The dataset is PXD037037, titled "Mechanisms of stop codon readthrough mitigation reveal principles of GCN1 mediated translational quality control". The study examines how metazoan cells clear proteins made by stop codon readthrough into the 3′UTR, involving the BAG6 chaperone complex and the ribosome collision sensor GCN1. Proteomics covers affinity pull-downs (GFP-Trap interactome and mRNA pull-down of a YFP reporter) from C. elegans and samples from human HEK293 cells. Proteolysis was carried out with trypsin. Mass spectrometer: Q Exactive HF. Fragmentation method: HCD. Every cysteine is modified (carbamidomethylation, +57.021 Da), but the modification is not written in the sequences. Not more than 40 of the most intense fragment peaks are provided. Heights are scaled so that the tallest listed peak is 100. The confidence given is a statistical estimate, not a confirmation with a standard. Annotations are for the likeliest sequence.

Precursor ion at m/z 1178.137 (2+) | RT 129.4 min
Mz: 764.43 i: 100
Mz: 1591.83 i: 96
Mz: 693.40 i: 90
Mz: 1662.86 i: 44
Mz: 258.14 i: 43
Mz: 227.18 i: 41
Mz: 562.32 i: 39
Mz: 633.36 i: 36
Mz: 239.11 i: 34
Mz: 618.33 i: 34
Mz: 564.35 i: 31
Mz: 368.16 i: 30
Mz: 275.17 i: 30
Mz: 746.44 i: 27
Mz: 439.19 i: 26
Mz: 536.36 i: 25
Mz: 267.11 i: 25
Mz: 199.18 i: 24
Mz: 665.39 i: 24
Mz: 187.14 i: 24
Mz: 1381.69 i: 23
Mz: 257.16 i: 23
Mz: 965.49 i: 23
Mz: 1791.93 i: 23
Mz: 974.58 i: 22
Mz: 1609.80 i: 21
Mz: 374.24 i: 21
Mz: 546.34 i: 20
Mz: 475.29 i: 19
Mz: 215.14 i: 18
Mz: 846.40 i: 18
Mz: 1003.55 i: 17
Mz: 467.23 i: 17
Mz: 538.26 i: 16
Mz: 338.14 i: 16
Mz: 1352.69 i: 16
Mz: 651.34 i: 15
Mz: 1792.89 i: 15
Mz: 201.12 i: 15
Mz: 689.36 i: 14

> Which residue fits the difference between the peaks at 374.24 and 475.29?
A gap of 101.05 fits threonine (T), residue mass 101.05.

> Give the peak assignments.
275.17 = y2 | 374.24 = y3 | 475.29 = y4 | 562.32 = y5 | 633.36 = y6 | 746.44 = y7 | 1003.55 = y10 | 1381.69 = y14 | 1591.83 = y16 | 1662.86 = y17 | 1791.93 = y18 | 227.18 = b2 | 564.35 = b5 | 693.40 = b6 | 764.43 = b7 | 974.58 = b9 | 1609.80 = b16 | 257.16 = y2-H2O | 258.14 = y2-NH3 | 546.34 = b5-H2O | 199.18 = a2 | 536.36 = a5 | 665.39 = a6 | 201.12 = int(VT) | 239.11 = int(TH) | 267.11 = int(HE) | 338.14 = int(HEA) | 368.16 = int(THE) | 439.19 = int(THEA)

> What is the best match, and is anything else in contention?
LIVTHEAPISSGFGAEIASTVQK
Confidence in the match: confident

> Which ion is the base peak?
m/z 764.43 is identified as b7, representing the first 7 residues (LIVTHEA), charge 1+.